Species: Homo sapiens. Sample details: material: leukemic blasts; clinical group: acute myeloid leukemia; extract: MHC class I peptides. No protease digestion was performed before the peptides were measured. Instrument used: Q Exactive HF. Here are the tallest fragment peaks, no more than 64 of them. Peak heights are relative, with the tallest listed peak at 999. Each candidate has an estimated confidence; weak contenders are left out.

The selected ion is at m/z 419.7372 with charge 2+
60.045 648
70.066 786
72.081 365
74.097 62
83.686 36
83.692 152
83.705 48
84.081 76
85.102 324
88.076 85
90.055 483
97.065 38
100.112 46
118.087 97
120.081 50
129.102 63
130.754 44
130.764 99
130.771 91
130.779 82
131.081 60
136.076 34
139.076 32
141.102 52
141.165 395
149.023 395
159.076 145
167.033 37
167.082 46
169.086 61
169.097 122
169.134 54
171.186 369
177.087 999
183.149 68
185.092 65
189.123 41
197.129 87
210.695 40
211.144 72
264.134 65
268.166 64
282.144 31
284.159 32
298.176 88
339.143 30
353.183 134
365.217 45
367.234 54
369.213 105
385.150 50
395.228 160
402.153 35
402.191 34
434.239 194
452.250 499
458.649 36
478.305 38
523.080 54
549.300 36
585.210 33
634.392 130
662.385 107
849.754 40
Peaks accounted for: 60.045 -> imm(S); 70.066 -> imm(P); 72.081 -> imm(V); 90.055 -> y1; 141.102 -> internal-PA-CO; 159.076 -> y2-H2O; 167.082 -> internal-PS-H2O; 169.097 -> internal-PA; 169.134 -> a2; 177.087 -> y2; 183.149 -> internal-PL-CO; 185.092 -> internal-PS; 197.129 -> b2; 211.144 -> internal-PL; 264.134 -> internal-PSP-H2O; 268.166 -> b3; 282.144 -> internal-PSP; 298.176 -> internal-SPL; 353.183 -> internal-PAPS; 365.217 -> b4; 369.213 -> y4-H2O; 395.228 -> internal-PSPL; 434.239 -> b5-H2O; 452.250 -> b5; 549.300 -> b6; 634.392 -> a7; 662.385 -> b7
Likeliest peptide: VPAPSPLSA (confidence 99%)
Precursor error: +0.3 ppm
Backbone bonds with an ion: 7 of 8
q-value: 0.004
Source protein: Reticulon-4 (RTN4, Q9NQC3)
Residues: 117-125
Species: Homo sapiens
Precursor neutral mass: 837.460 Da
Stretches of unproven order: V1-P2